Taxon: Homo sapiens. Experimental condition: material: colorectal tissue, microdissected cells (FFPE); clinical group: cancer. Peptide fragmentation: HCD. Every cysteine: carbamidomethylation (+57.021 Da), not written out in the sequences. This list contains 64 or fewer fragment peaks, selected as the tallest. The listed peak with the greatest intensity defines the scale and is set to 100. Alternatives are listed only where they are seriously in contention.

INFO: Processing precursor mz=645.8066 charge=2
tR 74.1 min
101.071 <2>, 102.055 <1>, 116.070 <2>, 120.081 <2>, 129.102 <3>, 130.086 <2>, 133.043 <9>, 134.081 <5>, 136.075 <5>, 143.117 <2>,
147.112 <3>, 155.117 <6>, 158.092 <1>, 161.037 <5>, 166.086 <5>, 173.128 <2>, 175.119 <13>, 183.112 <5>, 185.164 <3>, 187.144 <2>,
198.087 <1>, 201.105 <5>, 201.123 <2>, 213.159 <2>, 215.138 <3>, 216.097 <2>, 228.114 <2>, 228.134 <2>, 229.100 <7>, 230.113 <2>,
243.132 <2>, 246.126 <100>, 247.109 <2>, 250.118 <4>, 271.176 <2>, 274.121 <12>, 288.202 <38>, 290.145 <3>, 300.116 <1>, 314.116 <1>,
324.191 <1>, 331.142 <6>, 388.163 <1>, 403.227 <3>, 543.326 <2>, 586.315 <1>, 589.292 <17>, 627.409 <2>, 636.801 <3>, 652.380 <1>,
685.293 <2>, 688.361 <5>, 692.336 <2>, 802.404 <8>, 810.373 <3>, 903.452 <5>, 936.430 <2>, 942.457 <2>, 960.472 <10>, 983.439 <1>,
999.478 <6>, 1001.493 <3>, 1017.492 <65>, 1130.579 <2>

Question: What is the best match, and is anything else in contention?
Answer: CIGGTNVGEDIR
Confidence: 0.99
Alternatives: none in contention

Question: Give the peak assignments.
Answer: 102.055 [imm(E)] | 133.043 [a1] | 158.092 [y1-NH3] | 175.119 [y1] | 198.087 [int. TN-H2O] | 216.097 [int. TN] | 228.134 [int. IGG] | 246.126 [a2] | 271.176 [y2-NH3] | 274.121 [b2] | 288.202 [y2] | 331.142 [b3] | 388.163 [b4] | 403.227 [y3] | 589.292 [y5] | 636.801 [prec-H2O++] | 685.293 [b7-NH3] | 688.361 [y6] | 802.404 [y7] | 903.452 [y8] | 942.457 [y9-H2O] | 960.472 [y9] | 999.478 [y10-H2O] | 1017.492 [y10] | 1130.579 [y11]